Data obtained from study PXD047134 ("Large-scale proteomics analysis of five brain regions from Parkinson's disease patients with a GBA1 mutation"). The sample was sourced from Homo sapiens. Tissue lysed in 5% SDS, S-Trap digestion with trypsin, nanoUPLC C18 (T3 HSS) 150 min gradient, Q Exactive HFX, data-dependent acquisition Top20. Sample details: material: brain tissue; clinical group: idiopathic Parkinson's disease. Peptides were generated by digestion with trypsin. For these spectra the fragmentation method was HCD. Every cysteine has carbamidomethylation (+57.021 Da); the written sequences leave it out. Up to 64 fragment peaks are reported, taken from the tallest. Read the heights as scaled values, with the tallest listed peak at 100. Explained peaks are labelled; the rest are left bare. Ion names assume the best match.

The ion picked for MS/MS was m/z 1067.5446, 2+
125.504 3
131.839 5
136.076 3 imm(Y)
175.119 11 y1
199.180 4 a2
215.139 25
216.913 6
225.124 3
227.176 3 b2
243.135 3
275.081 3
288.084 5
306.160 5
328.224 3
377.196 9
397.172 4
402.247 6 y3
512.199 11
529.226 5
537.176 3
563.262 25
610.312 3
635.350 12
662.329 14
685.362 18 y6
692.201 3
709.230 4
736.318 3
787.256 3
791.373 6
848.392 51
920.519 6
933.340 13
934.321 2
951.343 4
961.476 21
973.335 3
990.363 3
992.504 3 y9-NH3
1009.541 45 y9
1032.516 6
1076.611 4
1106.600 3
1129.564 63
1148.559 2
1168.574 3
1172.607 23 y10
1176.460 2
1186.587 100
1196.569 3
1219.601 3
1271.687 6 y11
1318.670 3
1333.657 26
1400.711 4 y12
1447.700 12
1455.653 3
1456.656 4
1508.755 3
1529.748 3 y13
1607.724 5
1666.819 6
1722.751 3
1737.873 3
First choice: LLSSGFEEVYPNLPADVQR (99%)
Calculated mass: 2133.0742 Da
Backbone bonds with an ion: 9 of 18
Observed mass: 2133.075 Da